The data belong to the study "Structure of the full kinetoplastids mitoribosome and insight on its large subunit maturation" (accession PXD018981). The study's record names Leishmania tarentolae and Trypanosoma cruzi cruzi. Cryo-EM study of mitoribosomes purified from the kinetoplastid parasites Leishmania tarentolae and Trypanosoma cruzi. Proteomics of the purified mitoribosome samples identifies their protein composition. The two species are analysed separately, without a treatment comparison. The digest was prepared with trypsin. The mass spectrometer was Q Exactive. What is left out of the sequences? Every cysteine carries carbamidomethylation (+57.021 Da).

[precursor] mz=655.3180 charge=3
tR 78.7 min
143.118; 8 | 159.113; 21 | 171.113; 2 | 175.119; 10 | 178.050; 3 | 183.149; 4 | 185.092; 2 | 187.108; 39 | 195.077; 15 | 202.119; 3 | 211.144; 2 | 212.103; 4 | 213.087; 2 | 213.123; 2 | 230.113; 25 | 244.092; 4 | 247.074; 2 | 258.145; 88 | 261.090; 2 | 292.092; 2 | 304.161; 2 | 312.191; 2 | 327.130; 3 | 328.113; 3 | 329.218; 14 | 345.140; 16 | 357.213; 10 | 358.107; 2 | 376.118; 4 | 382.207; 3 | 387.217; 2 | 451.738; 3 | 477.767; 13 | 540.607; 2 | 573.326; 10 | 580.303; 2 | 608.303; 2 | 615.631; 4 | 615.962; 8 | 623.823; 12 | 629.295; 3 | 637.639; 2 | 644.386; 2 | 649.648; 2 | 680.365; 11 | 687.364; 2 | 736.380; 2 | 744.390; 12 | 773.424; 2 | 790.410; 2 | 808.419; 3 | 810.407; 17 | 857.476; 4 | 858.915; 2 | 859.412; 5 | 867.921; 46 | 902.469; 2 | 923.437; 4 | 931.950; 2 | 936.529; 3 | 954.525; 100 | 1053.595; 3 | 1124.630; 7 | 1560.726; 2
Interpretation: TQDMELSKEEEALRER, probability 99%
Mods: none; Elemental formula: C79H134N24O32S; Precursor mass error: +0.3 ppm; Explained intensity: 34%; Bond coverage: 11 of 15; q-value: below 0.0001; Source protein: Ribosomal protein S9 (LtaPh_2314400, A0A640KID9); Residues: 46-61; Protein's organism: Leishmania tarentolae; Neutral mass: 1962.932 Da; Order taken from the database: M4-E5, K8-E9, A12-R14
Annotated peaks:
y1	175.119
a2	202.119
b2-H2O	212.103
b2-NH3	213.087
b2	230.113
y2	304.161
b3-H2O	327.130
b3-NH3	328.113
int LSK	329.218
b3	345.140
int DME-H2O	358.107
int DME	376.118
y6(2+)	387.217
y7(2+)	451.738
y13(3+)	540.607
y9(2+)	580.303
y10(2+)	623.823
y5	644.386
parent-NH3(3+)	649.648
y11(2+)	680.365
y12-NH3(2+)	736.380
y6	773.424
y13(2+)	810.407
y14-H2O(2+)	858.915
y14-NH3(2+)	859.412
y14(2+)	867.921
y7	902.469
y15-NH3(2+)	923.437
y15(2+)	931.950